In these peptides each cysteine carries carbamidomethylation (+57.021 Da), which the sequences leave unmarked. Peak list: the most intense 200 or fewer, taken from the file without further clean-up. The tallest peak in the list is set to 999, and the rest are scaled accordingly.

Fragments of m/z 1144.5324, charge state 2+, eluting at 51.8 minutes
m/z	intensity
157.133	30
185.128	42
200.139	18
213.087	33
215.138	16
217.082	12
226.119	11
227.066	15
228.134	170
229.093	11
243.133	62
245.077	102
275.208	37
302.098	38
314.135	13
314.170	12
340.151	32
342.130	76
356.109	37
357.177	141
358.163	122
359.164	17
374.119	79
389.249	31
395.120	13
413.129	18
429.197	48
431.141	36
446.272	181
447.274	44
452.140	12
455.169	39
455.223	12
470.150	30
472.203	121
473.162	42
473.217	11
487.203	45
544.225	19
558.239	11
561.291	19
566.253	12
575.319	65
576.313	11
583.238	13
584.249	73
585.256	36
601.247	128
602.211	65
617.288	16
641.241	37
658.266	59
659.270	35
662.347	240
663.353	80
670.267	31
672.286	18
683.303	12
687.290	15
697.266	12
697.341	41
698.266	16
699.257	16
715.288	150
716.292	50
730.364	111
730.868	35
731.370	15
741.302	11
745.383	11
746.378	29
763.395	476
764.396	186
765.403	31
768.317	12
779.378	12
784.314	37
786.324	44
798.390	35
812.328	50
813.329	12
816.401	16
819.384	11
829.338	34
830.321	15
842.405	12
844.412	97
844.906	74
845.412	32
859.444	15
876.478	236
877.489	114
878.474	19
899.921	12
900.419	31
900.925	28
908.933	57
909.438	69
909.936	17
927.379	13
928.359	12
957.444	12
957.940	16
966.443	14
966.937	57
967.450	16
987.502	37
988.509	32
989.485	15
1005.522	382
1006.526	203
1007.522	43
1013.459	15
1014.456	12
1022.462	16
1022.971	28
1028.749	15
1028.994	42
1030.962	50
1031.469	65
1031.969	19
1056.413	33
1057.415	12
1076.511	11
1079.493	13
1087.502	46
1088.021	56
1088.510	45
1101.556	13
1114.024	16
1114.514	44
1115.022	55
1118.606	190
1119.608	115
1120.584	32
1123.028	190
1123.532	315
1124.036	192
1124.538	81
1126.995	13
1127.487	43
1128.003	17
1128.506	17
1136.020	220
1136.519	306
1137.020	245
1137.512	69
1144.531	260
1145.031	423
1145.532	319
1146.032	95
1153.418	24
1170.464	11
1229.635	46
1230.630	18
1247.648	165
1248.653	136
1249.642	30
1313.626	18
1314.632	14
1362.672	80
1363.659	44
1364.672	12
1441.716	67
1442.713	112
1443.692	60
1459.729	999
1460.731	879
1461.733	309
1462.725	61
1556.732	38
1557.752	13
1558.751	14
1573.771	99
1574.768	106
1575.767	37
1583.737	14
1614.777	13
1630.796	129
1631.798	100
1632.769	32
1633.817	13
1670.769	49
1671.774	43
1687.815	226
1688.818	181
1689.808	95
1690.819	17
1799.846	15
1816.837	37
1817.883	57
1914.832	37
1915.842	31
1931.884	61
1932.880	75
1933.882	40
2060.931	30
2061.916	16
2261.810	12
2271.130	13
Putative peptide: [Carbamyl]-AIEDEGGNPDEIEITSEGNKK
Confidence: almost certain
Chemical formula: C93H150N26O41
Monoisotopic mass: 2287.0452 Da
Precursor mass error: +2.2 ppm
Explained intensity: 78%
Bond coverage: 19 of 20
Residues whose order the peaks leave open: none
Peak assignments:
- y2, 275.208
- y3, 389.249
- y4, 446.272
- y5, 575.319
- y6, 662.347
- y7, 763.395
- y8, 876.478
- y9, 1005.522
- y10, 1118.606
- y11, 1247.648
- y12, 1362.672
- y13, 1459.729
- y13++, 730.364
- y14, 1573.771
- y15, 1630.796
- y16, 1687.815
- y16++, 844.412
- y17++, 908.933
- y18, 1931.884
- y18++, 966.443
- y19, 2060.931
- y19++, 1030.962
- y20++, 1087.502
- b2, 228.134
- b3, 357.177
- b4, 472.203
- b5, 601.247
- b6, 658.266
- b7, 715.288
- b8, 829.338
- b11, 1170.464
- y7-H2O, 745.383
- y8-NH3, 859.444
- y9-H2O, 987.502
- y11-H2O, 1229.635
- y13-H2O, 1441.716
- y13-NH3, 1442.713
- y14-NH3, 1556.732
- y17-H2O++, 899.921
- y17-NH3++, 900.419
- y18-H2O++, 957.444
- y18-NH3++, 957.940
- y19-NH3++, 1022.462
- b5-H2O, 583.238
- b11-NH3, 1153.418
- a2, 200.139
- a7, 687.290
- precursor-NH3++, 1136.020
- precursor++, 1144.531
- internal-PD, 213.087
- internal-IT, 215.138
- internal-SE, 217.082
- internal-ED-H2O, 227.066
- internal-GGN, 229.093
- internal-IE, 243.133
- internal-ED, 245.077
- internal-DEG, 302.098
- internal-IED-H2O, 340.151
- internal-PDE, 342.130
- internal-EDE-H2O, 356.109
- internal-IED, 358.163
- internal-EDE, 374.119
- internal-EDEG, 431.141
- internal-IEDE, 487.203
- internal-PDEIEI, 697.341
- internal-IED isotope, 359.164
- y4 isotope, 447.274
- b6 isotope, 659.270
- y6 isotope, 663.353
- b7 isotope, 716.292
- y13++ isotope, 730.868
- y13++ 2nd isotope, 731.370
- y7 isotope, 764.396
- y7 2nd isotope, 765.403
- y8 isotope, 877.489
- y17-NH3++ isotope, 900.925
- y17++ isotope, 909.438
- y17++ 2nd isotope, 909.936
- y9-H2O isotope, 988.509
- y9 isotope, 1006.526
- y9 2nd isotope, 1007.522
- y19-NH3++ isotope, 1022.971
- y19++ isotope, 1031.469
- y19++ 2nd isotope, 1031.969
- y10 isotope, 1119.608
- precursor-NH3++ isotope, 1136.519
- precursor-NH3++ 2nd isotope, 1137.020
- precursor++ isotope, 1145.031
- precursor++ 2nd isotope, 1145.532
- precursor++ 3rd isotope, 1146.032
- y11-H2O isotope, 1230.630
- y11 isotope, 1248.653
- y13 isotope, 1460.731
- y13 2nd isotope, 1461.733
- y13 3rd isotope, 1462.725
- y14 isotope, 1574.768
- y14 2nd isotope, 1575.767
- y15 isotope, 1631.798
- y16 isotope, 1688.818
- y16 2nd isotope, 1689.808
- y16 3rd isotope, 1690.819
- y18 isotope, 1932.880
- y18 2nd isotope, 1933.882

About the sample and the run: Derived from Homo sapiens. Protease for the digest: trypsin. Fragment ions were generated by HCD.